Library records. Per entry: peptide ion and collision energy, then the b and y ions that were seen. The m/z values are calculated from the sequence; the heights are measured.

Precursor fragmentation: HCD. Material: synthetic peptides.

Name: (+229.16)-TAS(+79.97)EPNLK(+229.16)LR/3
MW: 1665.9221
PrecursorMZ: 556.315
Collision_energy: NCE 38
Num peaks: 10
175.119 27 y1
288.203 3 y2
323.234 1 y3²⁺
331.218 7 b1
379.776 2 y4²⁺
402.255 5 b2
436.798 1 y5²⁺
485.324 100 y6²⁺
549.845 8 y7²⁺
969.641 3 y6

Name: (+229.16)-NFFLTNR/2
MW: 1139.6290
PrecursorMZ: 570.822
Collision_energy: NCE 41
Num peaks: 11
175.119 73 y1
289.162 9 y2
344.213 54 b1
390.210 13 y3
491.282 100 b2
503.294 12 y4
638.350 100 b3
650.362 14 y5
751.434 34 b4
797.430 15 y6
852.482 7 b5

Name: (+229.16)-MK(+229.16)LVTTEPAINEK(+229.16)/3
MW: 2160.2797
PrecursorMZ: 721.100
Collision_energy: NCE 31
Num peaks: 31
359.738 6 b2²⁺
361.211 3 b1
376.276 19 y1
416.280 18 b3²⁺
450.771 27 y6²⁺
465.814 35 b4²⁺
505.318 14 y2
515.293 1 y7²⁺
516.338 25 b5²⁺
566.862 26 b6²⁺
619.361 47 y3
631.383 100 b7²⁺
679.910 23 b8²⁺
718.469 3 b2
732.445 22 y4
771.970 9 b10²⁺
803.482 14 y5
828.992 4 b11²⁺
831.553 4 b3
893.513 3 b12²⁺
900.535 63 y6
901.045 3 y12²⁺
930.621 7 b4
1029.578 6 y7
1031.669 4 b5
1130.625 6 y8
1132.716 4 b6
1231.673 8 y9
1261.759 14 b7
1330.742 2 y10
1429.849 2 b9

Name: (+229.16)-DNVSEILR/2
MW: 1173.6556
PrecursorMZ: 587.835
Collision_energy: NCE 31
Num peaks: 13
175.119 86 y1
288.203 3 y2
345.197 26 b1
401.287 38 y3
459.240 10 b2
558.308 21 b3
617.362 12 y5
645.341 14 b4
716.430 10 y6
774.383 100 b5
830.473 32 y7
887.467 72 b6
1000.551 49 b7

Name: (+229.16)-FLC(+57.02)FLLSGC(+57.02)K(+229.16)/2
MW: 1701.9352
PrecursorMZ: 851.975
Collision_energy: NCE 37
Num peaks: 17
376.276 31 y1
377.239 100 b1
490.323 53 b2
536.306 20 y2
593.328 51 y3
650.353 60 b3
680.360 92 y4
793.444 61 y5
797.422 65 b4
906.528 35 y6
910.506 67 b5
1023.590 35 b6
1053.596 26 y7
1110.622 13 b7
1167.643 4 b8
1213.627 28 y8
1326.711 20 y9

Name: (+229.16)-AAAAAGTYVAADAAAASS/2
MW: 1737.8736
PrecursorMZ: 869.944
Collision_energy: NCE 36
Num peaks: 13
193.082 9 y2
301.207 7 b1
443.282 17 b3
514.319 35 b4
585.356 37 b5
642.377 33 b6
743.425 100 b7
906.488 98 b8
1005.557 41 b9
1076.594 15 b10
1147.631 7 b11
1262.658 9 b12
1333.695 2 b13

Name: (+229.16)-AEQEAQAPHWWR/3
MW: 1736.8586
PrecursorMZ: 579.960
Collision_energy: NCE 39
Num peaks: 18
175.119 42 y1
301.207 36 b1
342.672 15 y4²⁺
361.198 21 y2
391.198 4 y5²⁺
430.250 74 b2
547.278 42 y3
558.308 81 b3
684.336 20 y4
687.351 100 b4
689.341 8 b10²⁺
758.388 34 b5
781.389 32 y5
782.381 23 b11²⁺
852.426 12 y6
886.447 13 b6
957.484 3 b7
980.485 3 y7

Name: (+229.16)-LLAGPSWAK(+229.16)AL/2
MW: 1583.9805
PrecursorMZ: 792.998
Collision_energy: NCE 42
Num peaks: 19
343.254 100 b1
456.338 66 b2
501.303 1 y7²⁺
527.375 40 b3
560.397 24 y3
584.397 25 b4
631.434 21 y4
681.450 1 b5
691.932 9 b9²⁺
727.450 2 b10²⁺
768.482 10 b6
817.513 10 y5
904.545 3 y6
954.561 7 b7
1001.598 9 y7
1025.598 5 b8
1058.620 15 y8
1129.657 11 y9
1242.741 6 y10

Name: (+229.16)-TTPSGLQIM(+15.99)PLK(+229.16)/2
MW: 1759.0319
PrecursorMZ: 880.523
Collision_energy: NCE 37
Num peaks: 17
331.218 41 b1
376.276 60 y1
432.266 58 b2
489.360 6 y2
586.413 100 y3
616.350 10 b4
664.894 1 y10²⁺
673.372 21 b5
733.448 8 y4
786.456 26 b6
846.532 3 y5
914.514 51 b7
974.591 2 y6
1027.599 30 b8
1174.634 5 b9
1328.781 3 y10
1384.771 1 b11

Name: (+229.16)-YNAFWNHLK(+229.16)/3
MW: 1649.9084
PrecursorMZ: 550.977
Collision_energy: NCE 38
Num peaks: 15
313.713 26 y3²⁺
370.734 6 y4²⁺
376.276 100 y1
393.234 8 b1
463.774 3 y5²⁺
489.360 96 y2
507.276 24 b2
578.314 64 b3
581.785 8 b7²⁺
626.419 29 y3
725.382 76 b4
740.462 15 y4
911.461 20 b5
926.541 3 y5
1025.504 32 b6

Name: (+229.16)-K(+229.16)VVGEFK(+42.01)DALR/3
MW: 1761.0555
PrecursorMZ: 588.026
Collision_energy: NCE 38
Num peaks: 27
175.119 72 y1
288.203 5 y2
294.218 40 b1²⁺
343.752 50 b2²⁺
359.240 100 y3
393.286 33 b3²⁺
396.224 2 y6²⁺
421.797 10 b4²⁺
474.267 9 y4
486.318 32 b5²⁺
559.852 18 b6²⁺
587.428 7 b1
644.373 6 y5
644.905 10 b7²⁺
686.497 3 b2
702.419 61 b8²⁺
737.937 14 b9²⁺
785.565 2 b3
791.441 9 y6
794.479 4 b10²⁺
842.586 1 b4
920.484 3 y7
971.629 3 b5
977.505 18 y8
1076.573 10 y9
1118.697 2 b6
1175.642 6 y10